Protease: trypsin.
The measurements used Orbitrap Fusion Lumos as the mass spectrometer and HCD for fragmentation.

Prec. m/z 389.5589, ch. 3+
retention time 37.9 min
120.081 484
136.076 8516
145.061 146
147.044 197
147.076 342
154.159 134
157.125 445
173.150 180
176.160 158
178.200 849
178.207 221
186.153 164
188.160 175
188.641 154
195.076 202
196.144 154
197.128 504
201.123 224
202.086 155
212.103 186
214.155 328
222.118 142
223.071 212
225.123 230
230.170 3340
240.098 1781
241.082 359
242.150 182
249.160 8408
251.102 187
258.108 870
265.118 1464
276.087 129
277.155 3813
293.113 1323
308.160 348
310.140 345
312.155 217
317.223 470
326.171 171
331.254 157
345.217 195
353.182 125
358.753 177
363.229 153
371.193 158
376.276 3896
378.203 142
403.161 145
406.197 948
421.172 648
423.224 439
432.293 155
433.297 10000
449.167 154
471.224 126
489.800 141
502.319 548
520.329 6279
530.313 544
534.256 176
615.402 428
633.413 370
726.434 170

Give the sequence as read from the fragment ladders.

Precursor m/z 389.5589 at 3+ works out to 1165.655 Da neutral mass.

The y series is read from the C-terminus and starts from water plus a proton (19.018):
y1 376.276: +357.258 = K(+229.16)
y2 433.297: +57.021 = G
y3 520.329: +87.032 = S
y4 633.413: +113.084 = L/I
Last y ion to MH+: 533.25 = a gap that this step does not resolve

The b series is read from the N-terminus and starts from a proton (1.007):
b2 277.155: +276.148 = a gap that fits L/I + Y (order open)
b3 406.197: +129.042 = E
b4 534.256: +128.059 = Q

Reading, N- to C-terminus: [276.148]EQLSGK[TMT6plex] (unresolved stretches are given as masses). L stands for leucine or isoleucine, which have the same mass.

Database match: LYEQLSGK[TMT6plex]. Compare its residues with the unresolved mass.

The gap of 276.148 is LY, calculated 276.147.
Whole peptide: calculated 1165.655 Da, measured 1165.655.

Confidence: firm
Identified fragments: 136.076 is Imm-Y | 145.061 is int. SG | 188.641 is y1++ | 201.123 is int. LS | 214.155 is int. QL-CO | 230.170 is whole tag | 240.098 is int. EQ-H2O | 242.150 is int. QL | 249.160 is a2 | 258.108 is int. EQ | 265.118 is int. YE-CO | 277.155 is b2 | 293.113 is int. YE | 353.182 is int. EQL-H2O | 371.193 is int. EQL | 376.276 is y1 | 378.203 is a3 | 403.161 is int. YEQ-H2O | 406.197 is b3 | 421.172 is int. YEQ | 433.297 is y2 | 502.319 is y3-H2O | 520.329 is y3 | 534.256 is b4 | 615.402 is y4-H2O | 633.413 is y4